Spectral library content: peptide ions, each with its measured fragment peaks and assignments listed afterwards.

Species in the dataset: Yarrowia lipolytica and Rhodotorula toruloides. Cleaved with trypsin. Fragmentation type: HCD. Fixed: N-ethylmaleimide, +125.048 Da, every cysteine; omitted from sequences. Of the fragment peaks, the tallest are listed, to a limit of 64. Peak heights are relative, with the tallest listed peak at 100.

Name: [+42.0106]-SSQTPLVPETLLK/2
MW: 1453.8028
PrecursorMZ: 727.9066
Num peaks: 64
112.177 3
112.186 2
130.049 2 b1
147.112 3 y1
178.315 3
181.060 2
183.149 2 int(PL-CO)
198.086 6 int(SQ-H2O)
199.070 5 b2-H2O
211.143 5 int(PL)
212.103 1 int(QT-H2O)
213.086 3
216.097 15 int(SQ)
230.111 2 int(QT)
234.107 1
260.197 1 y2
282.108 1
282.217 2
300.117 3
309.118 9
310.212 4 int(PLV)
317.145 7 a3
327.129 8 b3-H2O
345.140 9 b3
393.140 1
400.181 4
410.167 3
411.151 2
418.192 2 a4
423.225 2
428.176 5 b4-H2O
429.161 3 b4-NH3
441.233 2 int(PETL)
446.115 1
446.187 26 b4
474.328 4 y4
505.318 11 y9++
525.233 2 b5-H2O
526.322 1
546.835 3 y10-H2O++
554.320 4 int(PETLL)
555.842 2 y10++
601.861 2
610.868 3 y11-H2O++
637.352 1 int(PLVPET)
638.313 2 b6-H2O
654.384 3 y12-H2O++
656.330 3 b6
700.424 52 y6
700.566 2
700.885 2
701.385 4
710.389 5
718.903 15 parent-H2O++
719.391 2 parent-NH3++
737.383 5 b7-H2O
750.434 2
799.490 9 y7
863.518 3
912.578 5 y8
991.608 2 y9-H2O
1009.628 100 y9
1092.676 2
1110.677 16 y10
Match probability: 0.99

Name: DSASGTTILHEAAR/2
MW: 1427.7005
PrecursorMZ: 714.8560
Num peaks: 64
110.070 6 imm. H
175.070 8 a2
175.118 13 y1
178.311 11
178.331 7
185.054 17 b2-H2O
203.065 15 b2
246.154 8 y2
256.091 38 b3-H2O
274.102 8 b3
317.192 21 y3
343.123 5 b4-H2O
361.134 13 b4
385.171 12
415.200 6
437.152 6
443.196 9
446.235 25 y4
455.159 13
455.758 11 y8++
495.723 7
501.195 11 b6-H2O
506.281 9 y9++
519.201 7 b6
530.227 9
534.792 32 y10++
552.753 7
555.259 6
568.246 13
569.304 9 y11-H2O++
574.763 11
578.309 49 y11++
583.291 65 y5
584.234 15
601.265 23
602.239 15 b7-H2O
604.823 7 y12-H2O++
613.827 46 y12++
639.336 7
657.342 36 y13++
658.327 7
668.342 7
673.298 9
674.296 56
686.356 31
687.989 19
696.371 100 y6
696.845 29
697.327 16
705.851 84 parent-H2O++
787.365 15
809.460 46 y7
820.379 8
886.435 8
910.508 78 y8
983.477 9 b10
1011.556 36 y9
1024.517 12
1025.525 34
1068.577 68 y10
1112.517 12 b11
1137.602 7 y11-H2O
1155.609 66 y11
1226.631 11
Match probability: 0.99

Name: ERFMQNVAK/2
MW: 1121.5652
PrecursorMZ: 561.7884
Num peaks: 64
110.070 15
120.080 30 imm. F
129.101 38 y1-H2O
130.085 18 y1-NH3
136.075 7
147.111 53 y1
159.091 7
175.118 7
178.311 10
191.101 12
200.139 9 y2-H2O
202.081 7
211.615 8
218.149 55 y2
253.134 15
262.139 28
286.150 10 b2
290.144 9
294.166 13
312.670 11
316.124 11
317.217 10 y3
321.676 31
326.669 17
335.673 34
371.210 10
395.171 9 b6-NH3++
403.682 31 b6++
422.225 9
430.703 7
439.219 15
453.217 22 b7++
497.268 41 y8++
505.261 8
507.244 8
523.272 27
544.272 11
552.785 38 parent-H2O++
553.277 33 parent-NH3++
564.261 13 b4
607.249 21
670.340 41
682.326 9
692.317 27 b5
735.311 12
746.357 18
748.334 6
769.411 9
787.879 9
788.352 9 b6-H2O
789.330 8 b6-NH3
806.360 100 b6
837.426 18 y7
877.432 52 a7
896.372 7
905.428 78 b7
913.400 16
921.378 7
948.470 20 a8
976.466 82 b8
994.471 13
1012.477 10
1013.476 10
1112.555 7
Match probability: 0.99